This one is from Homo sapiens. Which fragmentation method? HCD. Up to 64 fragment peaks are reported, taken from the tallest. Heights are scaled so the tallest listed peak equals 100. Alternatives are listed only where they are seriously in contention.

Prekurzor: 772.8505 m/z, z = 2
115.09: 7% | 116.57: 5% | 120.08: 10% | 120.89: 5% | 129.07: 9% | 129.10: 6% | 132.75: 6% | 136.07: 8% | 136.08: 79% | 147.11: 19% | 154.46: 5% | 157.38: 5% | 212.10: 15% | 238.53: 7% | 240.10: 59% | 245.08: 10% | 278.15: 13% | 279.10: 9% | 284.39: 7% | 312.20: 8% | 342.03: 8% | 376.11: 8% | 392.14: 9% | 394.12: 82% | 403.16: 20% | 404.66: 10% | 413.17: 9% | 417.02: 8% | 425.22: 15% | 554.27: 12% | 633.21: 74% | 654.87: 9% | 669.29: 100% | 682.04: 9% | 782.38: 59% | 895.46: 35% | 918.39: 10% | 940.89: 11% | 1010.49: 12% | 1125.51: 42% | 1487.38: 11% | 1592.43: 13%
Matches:
- QQYDDLIDEFMK (0.99)
Formula: C68H101N15O24S; Calculated mass: 1543.6865 Da; Precursor mass error: -0.0 ppm; Backbone bonds with an ion: 9 of 11; From protein: NAD-dependent malic enzyme, mitochondrial (ME2, P23368); Residues: 229-240; Protein's organism: Homo sapiens
Annotation:
120.08 imm. F
129.10 y1-18
136.08 imm. Y
147.11 y1
240.10 b2-17
245.08 DE internal
278.15 y2
279.10 YD internal
392.14 DEF internal
394.12 YDD internal
403.16 b3-17
425.22 y3
554.27 y4
633.21 b5-17
669.29 y5
782.38 y6
895.46 y7
1010.49 y8
1125.51 y9